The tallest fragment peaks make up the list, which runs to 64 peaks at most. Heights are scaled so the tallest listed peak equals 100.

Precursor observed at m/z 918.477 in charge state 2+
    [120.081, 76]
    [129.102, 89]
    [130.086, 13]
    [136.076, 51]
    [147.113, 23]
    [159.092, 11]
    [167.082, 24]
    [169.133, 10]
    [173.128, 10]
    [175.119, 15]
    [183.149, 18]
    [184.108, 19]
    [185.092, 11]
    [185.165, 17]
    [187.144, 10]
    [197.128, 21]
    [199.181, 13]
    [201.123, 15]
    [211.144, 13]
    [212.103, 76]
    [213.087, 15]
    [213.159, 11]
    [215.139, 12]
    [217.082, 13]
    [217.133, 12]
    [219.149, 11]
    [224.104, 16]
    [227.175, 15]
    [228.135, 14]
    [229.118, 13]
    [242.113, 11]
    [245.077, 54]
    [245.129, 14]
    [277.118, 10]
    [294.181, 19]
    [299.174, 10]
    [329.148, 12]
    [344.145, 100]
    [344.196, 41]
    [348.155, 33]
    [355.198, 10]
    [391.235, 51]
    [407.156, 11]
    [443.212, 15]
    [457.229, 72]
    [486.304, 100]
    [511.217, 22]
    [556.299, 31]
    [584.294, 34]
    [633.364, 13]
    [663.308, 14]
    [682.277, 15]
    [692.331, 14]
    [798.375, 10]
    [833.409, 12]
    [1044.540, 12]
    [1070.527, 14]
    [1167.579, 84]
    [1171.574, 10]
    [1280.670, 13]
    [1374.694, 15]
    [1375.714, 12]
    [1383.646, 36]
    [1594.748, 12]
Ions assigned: y1+ +R 175.119, y4+ +PTI 486.304, y9+ 1070.527, y10+ +P 1167.579, y10++ 584.294, y11+ +L 1280.670, b2+ +DE 245.077, b3+ +V 344.145, b4+ +I 457.229, b5+ +V 556.299, a2+ 217.082, imm. W 159.092
Interpretation: DEVIVLPPGEWDPTIR
Reliability: 0.99
Intensity explained: 34%
Backbone bonds with an ion: 8 of 15
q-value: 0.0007
Species: Mus musculus
Neutral mass: 1834.939 Da

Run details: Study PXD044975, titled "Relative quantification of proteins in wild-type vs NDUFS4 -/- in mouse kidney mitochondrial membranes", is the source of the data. The sample was taken from Mus musculus. The study examines how loss of complex I subunit NDUFS4, in a mouse model of Leigh syndrome, affects complex I structure, assembly and function. This dataset gives label-free relative quantification of proteins in kidney mitochondrial membranes from wild-type and ndufs4 knockout littermates, with repeated injections of one sample per genotype. Recorded for this sample: material: kidney mitochondrial membranes; genotype: wild type; health: healthy; time: age 4-5 weeks. Proteins were digested with trypsin. Mass spectrometer Q Exactive HF, fragmentation HCD.